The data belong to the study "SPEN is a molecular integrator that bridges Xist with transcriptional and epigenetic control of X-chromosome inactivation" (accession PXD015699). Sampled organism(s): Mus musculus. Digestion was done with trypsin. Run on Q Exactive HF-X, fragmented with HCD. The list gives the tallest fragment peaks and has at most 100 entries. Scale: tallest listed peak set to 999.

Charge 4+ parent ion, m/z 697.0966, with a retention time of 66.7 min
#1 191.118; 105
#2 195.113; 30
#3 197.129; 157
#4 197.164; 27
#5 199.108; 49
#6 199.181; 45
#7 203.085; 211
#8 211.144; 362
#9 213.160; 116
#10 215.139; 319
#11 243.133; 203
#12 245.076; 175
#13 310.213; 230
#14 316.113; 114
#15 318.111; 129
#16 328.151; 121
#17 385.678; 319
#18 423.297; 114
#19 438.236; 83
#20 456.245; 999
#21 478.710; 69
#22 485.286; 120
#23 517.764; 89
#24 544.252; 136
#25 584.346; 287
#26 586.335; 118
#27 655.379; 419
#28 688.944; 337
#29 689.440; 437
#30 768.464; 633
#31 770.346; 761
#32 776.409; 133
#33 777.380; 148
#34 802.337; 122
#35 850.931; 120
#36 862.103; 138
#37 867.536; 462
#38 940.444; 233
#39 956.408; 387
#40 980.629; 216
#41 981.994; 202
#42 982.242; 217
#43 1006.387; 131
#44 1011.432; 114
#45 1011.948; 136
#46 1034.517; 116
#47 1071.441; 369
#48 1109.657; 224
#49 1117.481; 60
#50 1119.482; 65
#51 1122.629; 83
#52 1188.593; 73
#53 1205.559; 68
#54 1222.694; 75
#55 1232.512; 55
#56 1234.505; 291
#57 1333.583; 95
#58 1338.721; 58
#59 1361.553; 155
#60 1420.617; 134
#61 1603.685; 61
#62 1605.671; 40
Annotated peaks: 456.245 (y4), 584.346 (y5), 655.379 (y6), 768.464 (y7), 867.536 (y8), 1109.657 (y10), 203.085 (b2), 318.111 (b3), 1119.482 (b10), 777.380 (b21^3+), 438.236 (y4-18), 316.113 (internal-EGE)
Leading candidate: AMDEMNGKEIEGEEIEIVLAKPPDK, 90%
Modified residues: none
Formula: C119H197N29O43S2
Precursor error: +0.4 ppm
Intensity explained: 31%
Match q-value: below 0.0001
Species: Mus musculus
Neutral mass: 2784.357 Da
Residues whose order the peaks leave open: A1-M2, E4-I10, E11-I15, E16-I17, P22-K25